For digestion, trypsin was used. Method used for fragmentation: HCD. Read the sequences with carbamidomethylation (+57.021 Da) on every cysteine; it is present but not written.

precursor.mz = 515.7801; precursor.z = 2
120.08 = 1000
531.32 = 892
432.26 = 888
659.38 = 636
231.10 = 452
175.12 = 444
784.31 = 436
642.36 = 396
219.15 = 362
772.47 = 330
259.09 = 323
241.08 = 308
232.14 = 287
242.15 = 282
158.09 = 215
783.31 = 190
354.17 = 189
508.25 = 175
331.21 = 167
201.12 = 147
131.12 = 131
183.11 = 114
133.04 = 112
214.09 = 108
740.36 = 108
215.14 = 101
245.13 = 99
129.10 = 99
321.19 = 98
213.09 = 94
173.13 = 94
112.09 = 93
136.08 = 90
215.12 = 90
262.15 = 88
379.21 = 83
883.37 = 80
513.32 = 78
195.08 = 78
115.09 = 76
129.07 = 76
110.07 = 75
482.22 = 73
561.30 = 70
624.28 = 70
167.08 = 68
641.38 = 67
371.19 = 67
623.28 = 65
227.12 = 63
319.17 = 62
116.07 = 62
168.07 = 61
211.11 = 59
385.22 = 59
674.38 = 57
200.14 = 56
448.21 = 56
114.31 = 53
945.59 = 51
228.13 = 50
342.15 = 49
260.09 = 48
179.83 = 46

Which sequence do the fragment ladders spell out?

A precursor at m/z 515.7801 with charge 2+ means a neutral mass of 1029.546 Da.

Series: y; read from: C-terminus; start: water plus a proton (19.018):
y1 175.12: +156.10 = R
y2 232.14: +57.02 = G
y3 331.21: +99.07 = V
y4 432.26: +101.05 = T
y5 531.32: +99.06 = V
y6 659.38: +128.06 = Q
y7 772.47: +113.09 = L/I
From the last y ion up to MH+: 258.08 = tentatively E + E

Combined: [gap 258.08]LQVTVGR. These steps give only the mass of each gap. I and L are not distinguished.

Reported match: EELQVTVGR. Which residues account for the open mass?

The gap of 258.08 is EE, calculated 258.085.
The whole peptide comes to 1029.545 Da, against 1029.546 measured.

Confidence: 99%
Annotation:
  531.32 y5
  432.26 y4
  659.38 y6
  231.10 a2
  175.12 y1
  642.36 y6-NH3
  772.47 y7
  259.09 b2
  241.08 b2-H2O
  232.14 y2
  242.15 int(LQ)
  158.09 y1-NH3
  354.17 b3-H2O
  331.21 y3
  201.12 int(VT)
  183.11 int(VT-H2O)
  321.19 y6-H2O²⁺
  173.13 int(VT-CO)
  112.09 immonium R-NH3
  215.12 y2-NH3
  482.22 b4-H2O
  641.38 y6-H2O
  371.19 int(ELQ)
  228.13 int(QV)